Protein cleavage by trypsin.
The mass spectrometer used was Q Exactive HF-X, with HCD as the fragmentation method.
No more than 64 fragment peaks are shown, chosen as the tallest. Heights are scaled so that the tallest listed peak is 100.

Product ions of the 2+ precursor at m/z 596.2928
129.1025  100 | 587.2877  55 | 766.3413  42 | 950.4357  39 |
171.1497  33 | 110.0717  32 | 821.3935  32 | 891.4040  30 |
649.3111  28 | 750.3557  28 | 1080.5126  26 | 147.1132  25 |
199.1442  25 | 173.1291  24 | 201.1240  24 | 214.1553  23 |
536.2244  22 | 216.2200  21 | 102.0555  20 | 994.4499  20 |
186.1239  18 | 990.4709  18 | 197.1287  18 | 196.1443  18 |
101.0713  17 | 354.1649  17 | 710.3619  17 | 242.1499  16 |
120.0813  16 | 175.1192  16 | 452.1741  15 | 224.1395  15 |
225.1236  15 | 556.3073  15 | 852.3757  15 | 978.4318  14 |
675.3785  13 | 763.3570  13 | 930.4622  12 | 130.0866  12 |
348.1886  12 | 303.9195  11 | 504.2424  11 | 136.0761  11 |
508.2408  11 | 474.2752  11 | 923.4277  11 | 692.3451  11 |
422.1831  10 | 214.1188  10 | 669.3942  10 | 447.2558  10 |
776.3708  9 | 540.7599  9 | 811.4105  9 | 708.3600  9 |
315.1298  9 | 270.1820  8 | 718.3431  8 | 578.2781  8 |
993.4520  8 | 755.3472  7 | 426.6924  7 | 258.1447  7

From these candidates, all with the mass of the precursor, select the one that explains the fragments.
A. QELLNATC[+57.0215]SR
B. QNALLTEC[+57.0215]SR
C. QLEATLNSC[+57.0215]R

Candidate C. Number of matched b and y ions: 3 for A, 2 for B and 8 for C.

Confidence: near certain, 99%
Marked peaks: 175.1192 [y1], 422.1831 [y3], 536.2244 [y4], 649.3111 [y5], 750.3557 [y6], 821.3935 [y7], 950.4357 [y8], 242.1499 [b2], 224.1395 [b2-18], 225.1236 [b2-17], 354.1649 [b3-17], 101.0713 [a1], 214.1553 [a2], 587.2877 [p-18(2+)], 102.0555 [imm E]